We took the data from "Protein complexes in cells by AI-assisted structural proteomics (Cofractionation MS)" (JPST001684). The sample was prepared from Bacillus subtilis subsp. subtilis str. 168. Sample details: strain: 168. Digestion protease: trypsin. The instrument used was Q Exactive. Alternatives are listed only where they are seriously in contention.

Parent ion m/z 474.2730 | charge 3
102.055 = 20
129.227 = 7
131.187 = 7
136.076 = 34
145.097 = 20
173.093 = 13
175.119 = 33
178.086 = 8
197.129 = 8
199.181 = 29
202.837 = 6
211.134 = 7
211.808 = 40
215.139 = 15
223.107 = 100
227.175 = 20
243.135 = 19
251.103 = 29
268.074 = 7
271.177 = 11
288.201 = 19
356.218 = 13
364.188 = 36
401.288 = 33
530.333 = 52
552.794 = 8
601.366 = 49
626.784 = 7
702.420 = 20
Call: SYLIEITAEILR, confident, 99%
Mods: none
Molecular formula: C65H109N15O20
Mass error: -0.1 ppm
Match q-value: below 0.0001
Precursor neutral mass: 1419.797 Da
Annotated peaks: 175.12 is y1, 288.20 is y2, 401.29 is y3, 530.33 is y4, 601.37 is y5, 702.42 is y6, 251.10 is b2, 364.19 is b3, 271.18 is y2-NH3, 223.11 is a2, 145.10 is int(TA-CO), 173.09 is int(TA), 197.13 is int(IT-H2O), 199.18 is int(LI-CO), 215.14 is int(IT), 227.18 is int(LI), 243.14 is int(IE), 356.22 is int(LIE), 102.06 is imm E, 136.08 is imm Y